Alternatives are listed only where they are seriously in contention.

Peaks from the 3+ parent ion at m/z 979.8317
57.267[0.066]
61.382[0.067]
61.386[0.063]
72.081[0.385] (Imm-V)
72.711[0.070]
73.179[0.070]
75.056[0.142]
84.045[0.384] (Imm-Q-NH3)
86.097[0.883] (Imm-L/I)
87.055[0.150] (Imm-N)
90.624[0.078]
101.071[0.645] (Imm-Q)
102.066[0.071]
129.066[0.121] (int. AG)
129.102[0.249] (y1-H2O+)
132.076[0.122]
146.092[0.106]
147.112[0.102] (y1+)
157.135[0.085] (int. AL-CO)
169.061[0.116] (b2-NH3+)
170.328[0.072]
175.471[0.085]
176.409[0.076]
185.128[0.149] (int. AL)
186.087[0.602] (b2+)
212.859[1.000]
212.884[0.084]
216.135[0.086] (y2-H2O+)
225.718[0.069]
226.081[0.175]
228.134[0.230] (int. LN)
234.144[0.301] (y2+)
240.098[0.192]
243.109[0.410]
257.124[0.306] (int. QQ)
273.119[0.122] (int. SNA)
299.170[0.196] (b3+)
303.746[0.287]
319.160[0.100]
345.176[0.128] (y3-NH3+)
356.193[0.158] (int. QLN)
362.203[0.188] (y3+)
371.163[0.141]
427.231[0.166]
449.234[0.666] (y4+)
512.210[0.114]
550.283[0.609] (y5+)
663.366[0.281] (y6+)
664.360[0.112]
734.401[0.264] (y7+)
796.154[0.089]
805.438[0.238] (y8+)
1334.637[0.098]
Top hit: GQLNSDHVAGVALDQQQSNAVAALTSQSK - 0.90
Modified residues: none; Precursor mass error: +4.9 ppm; Matched intensity: 65%; Bond coverage: 10 of 28; Source protein: Cell surface protein (FTRO_0010670, A0A3F3GY07); Protein positions: 249-277; Taxon: Fructobacillus tropaeoli; Measured neutral mass: 2936.473 Da; Order taken from the database: G1-Q2, N4-V21

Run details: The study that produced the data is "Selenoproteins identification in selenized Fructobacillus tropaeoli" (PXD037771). Taxon: Fructobacillus tropaeoli. The sample: strain: CRL 2034; material: cell-free extract; medium: MRSf; time: 24 h growth; extract: size-exclusion chromatography selenium peak fraction, trypsin digest. Cleaved with trypsin. Fragment spectra were generated by HCD and measured on Q Exactive HF.